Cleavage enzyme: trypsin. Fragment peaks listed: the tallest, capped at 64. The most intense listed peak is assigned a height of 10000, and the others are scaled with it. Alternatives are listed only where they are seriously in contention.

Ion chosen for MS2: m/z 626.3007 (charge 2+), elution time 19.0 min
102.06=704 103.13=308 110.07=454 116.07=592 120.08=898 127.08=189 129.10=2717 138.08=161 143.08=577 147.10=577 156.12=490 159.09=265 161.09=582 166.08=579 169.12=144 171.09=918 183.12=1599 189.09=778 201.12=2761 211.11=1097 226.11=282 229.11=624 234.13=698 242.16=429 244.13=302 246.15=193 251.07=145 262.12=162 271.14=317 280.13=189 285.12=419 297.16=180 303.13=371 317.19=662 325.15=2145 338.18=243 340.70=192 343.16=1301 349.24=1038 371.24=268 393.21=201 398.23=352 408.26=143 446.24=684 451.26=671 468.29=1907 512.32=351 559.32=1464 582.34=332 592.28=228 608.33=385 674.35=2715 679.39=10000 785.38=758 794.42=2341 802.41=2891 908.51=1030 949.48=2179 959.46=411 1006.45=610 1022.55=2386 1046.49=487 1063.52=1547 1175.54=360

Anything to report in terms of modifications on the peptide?
None.

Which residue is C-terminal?
The residue is arginine (R).

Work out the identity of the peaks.
y2 +AR at 246.15; y3 +A at 317.19; y4 +E at 446.24; y5 +L at 559.32; y6 +D at 674.35; y7 +Q at 802.41; y8 +F at 949.48; y9 +N at 1063.52; b3 +STN at 303.13; b9 at 1006.45; y7-NH3 at 785.38; y9-NH3 at 1046.49; b3-H2O at 285.12; a2 at 161.09; imm(F) at 120.08

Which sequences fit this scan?
#1 STNFQDLEAAR, 99%

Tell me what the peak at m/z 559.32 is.
The peak at m/z 559.32 belongs to y5, i.e. the last 5 residues (LEAAR), charge 1+.